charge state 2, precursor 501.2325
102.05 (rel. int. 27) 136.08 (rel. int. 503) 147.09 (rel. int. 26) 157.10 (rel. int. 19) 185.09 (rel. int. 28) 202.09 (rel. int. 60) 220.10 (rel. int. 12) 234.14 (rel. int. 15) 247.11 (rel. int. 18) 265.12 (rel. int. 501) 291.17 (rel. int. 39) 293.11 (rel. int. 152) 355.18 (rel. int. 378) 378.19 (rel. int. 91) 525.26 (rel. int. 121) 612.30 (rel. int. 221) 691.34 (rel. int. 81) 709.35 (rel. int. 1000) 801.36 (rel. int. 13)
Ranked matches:
1. YEPSFSGSK [very high, 99%]
Modifications: none
Calculated monoisotopic mass: 1000.4502 Da
Error: +0.3 ppm
Matched intensity: 96%
Cleavages seen: 6 of 8
Residues the ladder does not order: Y1-E2, S8-K9
Annotation:
mz,ion
102.05,E immonium
136.08,Y immonium
157.10,int(PS-CO)
185.09,int(PS)
234.14,y2+
265.12,a2+
291.17,y3+
293.11,b2+
355.18,y7++
378.19,y4+
525.26,y5+
612.30,y6+
691.34,y7-H2O+
709.35,y7+

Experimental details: Species sampled: Acipenser baerii. Protein cleavage by trypsin. Measured on Orbitrap Exploris 480.